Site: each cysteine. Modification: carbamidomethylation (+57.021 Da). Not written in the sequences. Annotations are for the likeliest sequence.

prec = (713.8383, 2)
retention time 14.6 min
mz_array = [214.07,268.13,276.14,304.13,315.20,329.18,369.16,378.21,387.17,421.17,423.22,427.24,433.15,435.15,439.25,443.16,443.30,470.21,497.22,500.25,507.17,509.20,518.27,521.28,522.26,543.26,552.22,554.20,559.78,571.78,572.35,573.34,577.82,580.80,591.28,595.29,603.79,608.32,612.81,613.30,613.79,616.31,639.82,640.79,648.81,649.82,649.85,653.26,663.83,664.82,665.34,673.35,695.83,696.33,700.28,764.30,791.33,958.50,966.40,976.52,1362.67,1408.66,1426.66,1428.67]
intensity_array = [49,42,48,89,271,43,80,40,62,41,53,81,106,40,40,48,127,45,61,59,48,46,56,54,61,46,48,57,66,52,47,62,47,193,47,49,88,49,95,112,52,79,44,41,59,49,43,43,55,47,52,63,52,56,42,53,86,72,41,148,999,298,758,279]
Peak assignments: 276.14 = a3; 304.13 = b3; 315.20 = y3; 387.17 = b4-CH4SO; 433.15 = b4-H2O; 443.30 = y4; 552.22 = b5; 580.80 = y11-CH4SO++; 603.79 = y11-H2O++; 612.81 = y11++; 639.82 = y12-NH3++; 640.79 = b12++; 958.50 = y9-H2O; 976.52 = y9
Candidate: MATM[Oxidation]TGM[Oxidation]VEKPAK (98%)
Monoisotopic mass: 1425.6666 Da; Bond coverage: 7 of 12; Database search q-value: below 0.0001

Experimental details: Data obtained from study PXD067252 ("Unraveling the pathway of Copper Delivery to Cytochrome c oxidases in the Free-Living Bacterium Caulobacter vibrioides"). The sample derives from Caulobacter vibrioides NA1000. The sample was digested using trypsin. These spectra were measured on timsTOF Pro.